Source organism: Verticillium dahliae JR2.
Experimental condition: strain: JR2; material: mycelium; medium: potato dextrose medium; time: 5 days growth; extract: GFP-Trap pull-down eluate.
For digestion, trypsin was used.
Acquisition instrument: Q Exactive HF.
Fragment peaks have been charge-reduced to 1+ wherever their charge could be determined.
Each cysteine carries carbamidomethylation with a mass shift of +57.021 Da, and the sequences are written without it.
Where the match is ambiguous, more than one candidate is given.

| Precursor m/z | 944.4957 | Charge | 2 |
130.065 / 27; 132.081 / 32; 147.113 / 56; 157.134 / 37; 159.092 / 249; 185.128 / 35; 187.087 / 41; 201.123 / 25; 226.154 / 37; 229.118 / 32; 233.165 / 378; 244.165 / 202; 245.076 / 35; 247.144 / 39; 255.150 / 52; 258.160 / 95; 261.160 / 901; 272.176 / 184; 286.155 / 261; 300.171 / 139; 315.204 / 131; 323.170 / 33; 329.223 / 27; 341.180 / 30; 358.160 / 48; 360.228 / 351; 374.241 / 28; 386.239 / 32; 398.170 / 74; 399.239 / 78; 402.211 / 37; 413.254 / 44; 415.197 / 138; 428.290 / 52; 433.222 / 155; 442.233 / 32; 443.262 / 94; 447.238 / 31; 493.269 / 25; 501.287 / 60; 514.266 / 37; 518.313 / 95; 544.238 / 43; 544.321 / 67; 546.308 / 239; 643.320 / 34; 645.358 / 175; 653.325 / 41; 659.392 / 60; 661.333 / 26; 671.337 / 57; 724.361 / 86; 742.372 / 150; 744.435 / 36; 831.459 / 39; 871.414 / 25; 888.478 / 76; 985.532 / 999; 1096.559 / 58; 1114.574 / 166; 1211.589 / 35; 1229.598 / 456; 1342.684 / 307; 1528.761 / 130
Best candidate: IFVWLDEPGSVTTGAAPK
Probability: 0.99
PTMs: none
Formula: C88H134N20O26
Calculated monoisotopic mass: 1886.9778 Da
Mass error: -0.5 ppm
Cleavages seen: 14 of 17
Observed mass: 1886.977 Da
Peak identities: 985.532: y11, 261.160: b2, 1229.598: y13, 233.165: a2, 360.228: b3, 1342.684: y14, 286.155: internal-VW, 159.092: immonium W, 546.308: b4, 244.165: y2, 272.176: internal-WL-CO, 645.358: y7, 1114.574: y12, 433.222: internal-FVW, 300.171: internal-WL, 415.197: internal-WLD, 315.204: y3, 1528.761: y15, 258.160: internal-VW-CO, 518.313: a4, 443.262: y5, 399.239: internal-VWL, 888.478: y10, 659.392: b5, 1096.559: y12-H2O, 147.113: y1, 358.160: internal-LDE, 544.238: internal-WLDE, 247.144: internal-FV, 831.459: y9, 514.266: internal-VWLD, 226.154: y2-H2O, 245.076: internal-DE, 1211.589: y13-H2O, 229.118: internal-LD, 386.239: y4, 341.180: internal-PGSV, 493.269: y11²⁺, 201.123: internal-VT